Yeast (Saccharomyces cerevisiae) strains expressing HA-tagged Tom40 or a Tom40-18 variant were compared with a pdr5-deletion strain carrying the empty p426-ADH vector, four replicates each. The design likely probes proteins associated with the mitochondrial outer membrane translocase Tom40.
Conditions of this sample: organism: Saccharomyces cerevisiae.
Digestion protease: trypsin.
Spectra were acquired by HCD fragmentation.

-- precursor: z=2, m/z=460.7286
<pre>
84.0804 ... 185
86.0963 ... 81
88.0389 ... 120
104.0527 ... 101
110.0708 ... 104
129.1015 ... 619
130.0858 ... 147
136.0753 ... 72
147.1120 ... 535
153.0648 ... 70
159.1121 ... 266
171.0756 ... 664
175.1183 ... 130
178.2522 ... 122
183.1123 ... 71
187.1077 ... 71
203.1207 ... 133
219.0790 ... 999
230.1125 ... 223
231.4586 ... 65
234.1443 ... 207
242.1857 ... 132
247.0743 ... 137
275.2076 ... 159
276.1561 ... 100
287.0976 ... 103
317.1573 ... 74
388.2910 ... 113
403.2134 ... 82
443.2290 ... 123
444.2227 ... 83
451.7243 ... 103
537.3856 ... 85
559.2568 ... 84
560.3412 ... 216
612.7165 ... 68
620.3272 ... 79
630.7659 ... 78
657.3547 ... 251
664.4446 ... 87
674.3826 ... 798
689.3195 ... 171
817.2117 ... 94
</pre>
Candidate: DMNGDLKK
Chance of being right: 99%
Modified residues: none | Molecular formula: C37H65N11O14S | Monoisotopic mass: 919.4433 Da | Mass error: -0.7 ppm | Bond coverage: 6 of 7 | Precursor neutral mass: 919.443 Da | Residues whose order the peaks leave open: G4-D5
Fragment matches:
* 147.11 = y1 +K
* 275.21 = y2 +K
* 388.29 = y3 +L
* 560.34 = y5 +GD
* 674.38 = y6 +N
* 403.21 = y7^2+ +M
* 247.07 = b2 +DM
* 129.10 = y1-H2O
* 130.09 = y1-NH3
* 657.35 = y6-NH3
* 88.04 = a1
* 219.08 = a2
* 451.72 = prec-H2O^2+
* 242.19 = int(LK)
* 287.10 = int(NGD)
* 84.08 = imm K-NH3
* 86.10 = imm L/I
* 104.05 = imm M